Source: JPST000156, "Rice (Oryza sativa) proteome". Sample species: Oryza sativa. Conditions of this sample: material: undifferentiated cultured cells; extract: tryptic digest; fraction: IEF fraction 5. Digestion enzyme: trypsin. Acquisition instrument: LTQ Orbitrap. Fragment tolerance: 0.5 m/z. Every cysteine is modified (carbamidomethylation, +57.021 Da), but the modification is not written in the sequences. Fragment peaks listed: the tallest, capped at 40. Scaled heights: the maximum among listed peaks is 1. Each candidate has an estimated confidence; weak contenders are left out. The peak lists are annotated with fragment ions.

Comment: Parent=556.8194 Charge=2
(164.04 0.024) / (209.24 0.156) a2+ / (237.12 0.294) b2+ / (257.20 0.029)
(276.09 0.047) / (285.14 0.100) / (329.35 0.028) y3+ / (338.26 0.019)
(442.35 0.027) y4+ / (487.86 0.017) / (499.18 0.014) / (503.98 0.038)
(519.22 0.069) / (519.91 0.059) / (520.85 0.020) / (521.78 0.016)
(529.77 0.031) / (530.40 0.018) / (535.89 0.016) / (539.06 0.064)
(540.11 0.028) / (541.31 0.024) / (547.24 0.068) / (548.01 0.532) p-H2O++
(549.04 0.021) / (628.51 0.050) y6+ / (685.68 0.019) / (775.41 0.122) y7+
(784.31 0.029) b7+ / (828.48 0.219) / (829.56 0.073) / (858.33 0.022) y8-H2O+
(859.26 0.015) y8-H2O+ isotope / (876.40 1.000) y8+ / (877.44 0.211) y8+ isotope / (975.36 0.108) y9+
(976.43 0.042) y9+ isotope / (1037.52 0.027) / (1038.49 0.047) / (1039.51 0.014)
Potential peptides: {"HVTFSVLGPR": "99%"}
Modified residues: none | Calculated monoisotopic mass: 1111.6138 Da | Mass error: +9.4 ppm | Share of listed intensity explained: 70% | Cleavages seen: 6 of 9 | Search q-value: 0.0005 | Organism: Oryza sativa | Neutral mass: 1111.624 Da